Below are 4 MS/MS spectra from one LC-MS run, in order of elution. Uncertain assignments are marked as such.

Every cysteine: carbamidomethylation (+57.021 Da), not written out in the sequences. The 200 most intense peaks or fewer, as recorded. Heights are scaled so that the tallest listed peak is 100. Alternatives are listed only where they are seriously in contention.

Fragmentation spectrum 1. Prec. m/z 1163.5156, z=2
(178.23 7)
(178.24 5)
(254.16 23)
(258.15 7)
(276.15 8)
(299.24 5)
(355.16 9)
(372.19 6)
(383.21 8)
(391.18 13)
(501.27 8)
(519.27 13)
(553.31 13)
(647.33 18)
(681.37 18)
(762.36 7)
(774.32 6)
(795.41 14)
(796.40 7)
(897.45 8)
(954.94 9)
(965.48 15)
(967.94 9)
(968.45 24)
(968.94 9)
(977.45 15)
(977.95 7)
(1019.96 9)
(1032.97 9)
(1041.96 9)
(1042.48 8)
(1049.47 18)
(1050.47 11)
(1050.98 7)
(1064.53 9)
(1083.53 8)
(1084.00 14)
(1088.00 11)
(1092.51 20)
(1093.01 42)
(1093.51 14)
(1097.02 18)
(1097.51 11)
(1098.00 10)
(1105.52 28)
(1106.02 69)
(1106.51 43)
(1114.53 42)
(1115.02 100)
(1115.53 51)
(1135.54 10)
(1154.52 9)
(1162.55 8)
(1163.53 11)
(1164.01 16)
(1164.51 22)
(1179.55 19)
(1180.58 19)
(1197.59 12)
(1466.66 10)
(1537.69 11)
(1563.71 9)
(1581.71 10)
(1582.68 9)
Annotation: 276.15: y2 +EK; 391.18: y3 +D; 519.27: y4 +K; 647.33: y5 +Q; 762.36: y6 +D; 1049.47: y9 +ASE; 254.16: b2 +RP; 383.21: b3 +E; 553.31: b5 +AV; 681.37: b6 +Q; 795.41: b7 +N; 258.15: y2-H2O; 501.27: y4-H2O; 965.48: b9-H3PO4; 1064.53: b10-H3PO4; 1179.55: b11-H3PO4; 1466.66: b14-H3PO4; 774.32: b14-NH3++; 1581.71: b15-H3PO4; 1114.53: precursor-H3PO4++; 1154.52: precursor-H2O++; 372.19: DQK internal; 1050.47: y9 13C; 1115.02: precursor-H3PO4++ 13C; 1115.53: precursor-H3PO4++ 13C2
Proposed peptides: {"RPEAVQNTS(+79.97)VDASEDQKDEK": 0.60, "RPEAVQNT(+79.97)SVDASEDQKDEK": 0.35}
Positional isomers that this scan does not fully resolve.

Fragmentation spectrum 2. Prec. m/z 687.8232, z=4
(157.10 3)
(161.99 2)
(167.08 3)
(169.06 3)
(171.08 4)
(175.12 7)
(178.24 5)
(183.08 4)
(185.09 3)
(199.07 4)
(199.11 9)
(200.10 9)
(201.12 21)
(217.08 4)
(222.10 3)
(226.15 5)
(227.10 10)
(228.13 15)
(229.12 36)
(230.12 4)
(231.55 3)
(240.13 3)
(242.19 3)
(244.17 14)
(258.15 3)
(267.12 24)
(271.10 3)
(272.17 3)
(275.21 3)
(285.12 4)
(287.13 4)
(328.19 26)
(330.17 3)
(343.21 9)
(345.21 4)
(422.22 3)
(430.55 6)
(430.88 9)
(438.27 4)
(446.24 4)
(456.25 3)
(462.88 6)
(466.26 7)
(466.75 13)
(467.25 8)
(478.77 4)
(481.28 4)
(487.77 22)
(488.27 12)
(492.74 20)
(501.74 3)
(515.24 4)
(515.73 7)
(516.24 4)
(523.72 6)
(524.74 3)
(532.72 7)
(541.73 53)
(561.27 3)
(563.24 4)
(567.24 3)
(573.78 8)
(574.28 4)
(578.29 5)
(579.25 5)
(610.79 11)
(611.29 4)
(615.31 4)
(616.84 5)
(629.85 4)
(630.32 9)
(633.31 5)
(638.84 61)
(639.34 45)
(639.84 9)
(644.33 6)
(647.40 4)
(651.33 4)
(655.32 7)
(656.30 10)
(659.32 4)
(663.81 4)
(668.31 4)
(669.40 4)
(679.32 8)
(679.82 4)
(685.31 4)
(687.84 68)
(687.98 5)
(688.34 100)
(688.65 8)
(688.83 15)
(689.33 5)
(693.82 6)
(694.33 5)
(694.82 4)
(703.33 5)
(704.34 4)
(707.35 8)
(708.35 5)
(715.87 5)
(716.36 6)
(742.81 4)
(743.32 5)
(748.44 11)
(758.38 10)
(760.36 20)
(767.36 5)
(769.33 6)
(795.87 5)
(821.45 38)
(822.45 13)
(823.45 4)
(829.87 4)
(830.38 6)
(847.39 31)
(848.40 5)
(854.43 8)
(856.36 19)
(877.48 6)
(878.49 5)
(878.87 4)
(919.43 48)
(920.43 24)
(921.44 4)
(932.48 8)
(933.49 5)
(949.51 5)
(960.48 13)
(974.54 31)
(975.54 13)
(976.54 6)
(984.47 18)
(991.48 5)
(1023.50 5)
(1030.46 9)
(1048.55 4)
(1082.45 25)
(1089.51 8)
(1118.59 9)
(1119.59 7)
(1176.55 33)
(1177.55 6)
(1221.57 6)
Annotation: 275.21: y2 +KK; 647.40: y5 +MQL; 748.44: y6 +T; 877.48: y7 +E; 974.54: y8 +P; 487.77: y8++; 1118.59: y10 +GS; 715.87: y13++ +PSQ; 651.33: b6; 1023.50: b9 +KED; 563.24: b16+++; 478.77: y8-H2O++; 615.31: y11-NH3++; 707.35: y13-NH3++; 169.06: b2-NH3; 633.31: b6-H2O; 610.79: b12-H3PO4++; 659.32: b13-H3PO4++; 742.81: b14-H2O++; 878.87: b17-H2O++; 488.27: y8++ 13C; 611.29: b12-H3PO4++ 13C; 975.54: y8 13C; 976.54: y8 13C2; 1119.59: y10 13C
Proposed peptides: {"ANQHTVKEDAGS(+79.97)PSQGSPETMQLKK": 0.80, "ANQHT(+79.97)VKEDAGSPSQGSPETMQLKK": 0.05}
Positional isomers that this scan does not fully resolve.
Protein match: Y+L amino acid transporter 2 (Slc7a6, Q8BGK6)

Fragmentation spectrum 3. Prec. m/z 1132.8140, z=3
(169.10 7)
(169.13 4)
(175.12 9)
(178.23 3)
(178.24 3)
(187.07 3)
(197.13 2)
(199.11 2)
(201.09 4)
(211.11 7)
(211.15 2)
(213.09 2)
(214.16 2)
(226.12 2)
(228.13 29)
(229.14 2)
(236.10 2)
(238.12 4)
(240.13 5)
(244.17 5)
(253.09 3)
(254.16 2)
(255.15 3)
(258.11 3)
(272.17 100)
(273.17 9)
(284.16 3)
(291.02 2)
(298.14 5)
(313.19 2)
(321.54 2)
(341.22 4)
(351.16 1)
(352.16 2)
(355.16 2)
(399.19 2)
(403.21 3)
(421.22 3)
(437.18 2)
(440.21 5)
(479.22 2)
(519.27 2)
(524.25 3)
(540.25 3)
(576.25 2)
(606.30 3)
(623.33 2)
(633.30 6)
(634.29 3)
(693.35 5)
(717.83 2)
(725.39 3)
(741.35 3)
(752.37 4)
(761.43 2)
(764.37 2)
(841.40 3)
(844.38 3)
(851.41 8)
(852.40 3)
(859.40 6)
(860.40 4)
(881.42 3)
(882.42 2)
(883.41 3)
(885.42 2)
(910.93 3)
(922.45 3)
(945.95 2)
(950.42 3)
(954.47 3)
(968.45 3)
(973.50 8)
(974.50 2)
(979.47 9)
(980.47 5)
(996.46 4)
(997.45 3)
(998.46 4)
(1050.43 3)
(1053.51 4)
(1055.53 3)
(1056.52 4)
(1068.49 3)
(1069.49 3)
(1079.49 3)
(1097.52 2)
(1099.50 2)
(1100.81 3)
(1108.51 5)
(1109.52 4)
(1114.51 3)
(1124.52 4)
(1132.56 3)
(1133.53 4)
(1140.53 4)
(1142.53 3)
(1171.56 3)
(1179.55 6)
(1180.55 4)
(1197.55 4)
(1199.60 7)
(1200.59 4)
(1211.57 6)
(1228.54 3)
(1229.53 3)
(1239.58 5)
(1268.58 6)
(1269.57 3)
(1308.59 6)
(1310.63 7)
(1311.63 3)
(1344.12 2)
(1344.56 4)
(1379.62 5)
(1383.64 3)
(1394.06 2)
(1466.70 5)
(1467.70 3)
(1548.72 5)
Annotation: 175.12: y1 +R; 272.17: y2 +P; 524.25: y4 +HD; 623.33: y5 +V; 752.37: y6 +E; 228.13: b2 +VQ; 341.22: b3 +I; 761.43: b7; 973.50: b9 +PD; 1199.60: b11 +PE; 254.16: y2-H2O; 255.15: y2-NH3; 606.30: y5-NH3; 1050.43: y18-H3PO4++; 211.11: b2-NH3; 284.16: PVS internal; 352.16: VHD internal; 421.22: PVSH internal; 437.18: SHPD internal; 633.30: PVSHPD internal; 229.14: b2 13C; 273.17: y2 13C; 974.50: b9 13C
Proposed peptides: {"VQIPVSHPDPEPVSDNEDDS(+79.97)YDEEVHDPR": 0.50, "VQIPVSHPDPEPVS(+79.97)DNEDDSYDEEVHDPR": 0.35}
Positional isomers that this scan does not fully resolve.
Protein match: Tight junction protein 1 (Tjp1, P39447)

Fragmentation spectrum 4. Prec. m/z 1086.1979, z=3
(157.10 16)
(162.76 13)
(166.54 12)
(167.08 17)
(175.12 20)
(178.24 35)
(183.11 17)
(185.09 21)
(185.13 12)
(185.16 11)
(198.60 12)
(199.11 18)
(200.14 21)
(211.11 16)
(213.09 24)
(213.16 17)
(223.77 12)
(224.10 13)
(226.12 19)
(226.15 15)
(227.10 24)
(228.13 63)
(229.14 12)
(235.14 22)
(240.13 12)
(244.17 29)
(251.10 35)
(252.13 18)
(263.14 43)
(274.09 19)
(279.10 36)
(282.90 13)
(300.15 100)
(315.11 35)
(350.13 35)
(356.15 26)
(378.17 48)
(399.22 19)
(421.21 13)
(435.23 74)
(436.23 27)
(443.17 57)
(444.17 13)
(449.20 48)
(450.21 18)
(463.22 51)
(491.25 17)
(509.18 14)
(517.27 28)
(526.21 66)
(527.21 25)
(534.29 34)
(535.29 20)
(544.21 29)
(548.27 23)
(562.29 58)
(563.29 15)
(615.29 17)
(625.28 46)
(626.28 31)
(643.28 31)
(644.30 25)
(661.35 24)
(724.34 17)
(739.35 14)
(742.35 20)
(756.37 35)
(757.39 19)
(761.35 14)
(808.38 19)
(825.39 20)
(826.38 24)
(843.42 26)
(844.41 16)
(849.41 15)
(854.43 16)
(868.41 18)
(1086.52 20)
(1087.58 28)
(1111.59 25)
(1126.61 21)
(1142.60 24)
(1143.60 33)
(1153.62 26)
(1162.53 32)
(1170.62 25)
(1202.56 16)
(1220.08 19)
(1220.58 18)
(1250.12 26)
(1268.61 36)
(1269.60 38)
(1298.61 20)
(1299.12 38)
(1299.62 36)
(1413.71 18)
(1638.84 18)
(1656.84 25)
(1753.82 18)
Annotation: 244.17: y2 +PK; 1268.61: y11; 1753.82: y16; 1298.61: y24++; 185.13: b2 +LA; 300.15: b3 +D; 463.22: b4 +Y; 562.29: b5 +V; 661.35: b6 +V; 226.15: y2-H2O; 157.10: y3-H3PO4++; 868.41: y16-H2O++; 534.29: a5; 535.29: a5 13C; 1299.12: y24++ 13C; 1299.62: y24++ 13C2
Proposed peptides: {"LADYVVPGCQTVLSPTASEPDTTLTKTS(+79.97)PK": 0.55, "LADYVVPGCQTVLSPTASEPDTTLT(+79.97)KTSPK": 0.10, "LADYVVPGCQTVLSPTASEPDTTLTKT(+79.97)SPK": 0.10, "LADYVVPGCQTVLSPTASEPDTT(+79.97)LTKTSPK": 0.05}
Positional isomers that this scan does not fully resolve.
Protein match: HECT domain E3 ubiquitin protein ligase 4 (Hectd4, E9Q2E4)

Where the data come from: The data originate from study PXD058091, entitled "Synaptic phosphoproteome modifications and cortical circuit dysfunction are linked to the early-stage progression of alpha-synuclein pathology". The sample is from Mus musculus. Recorded for this sample: strain: C57; material: sensorimotor cortex homogenate; treatment: alpha-synuclein preformed fibrils; time: 3 months post-injection; extract: phosphopeptide enrichment (PolyMAC). Protease for the digest: trypsin. Instrument: Orbitrap Fusion Lumos; fragmentation: HCD.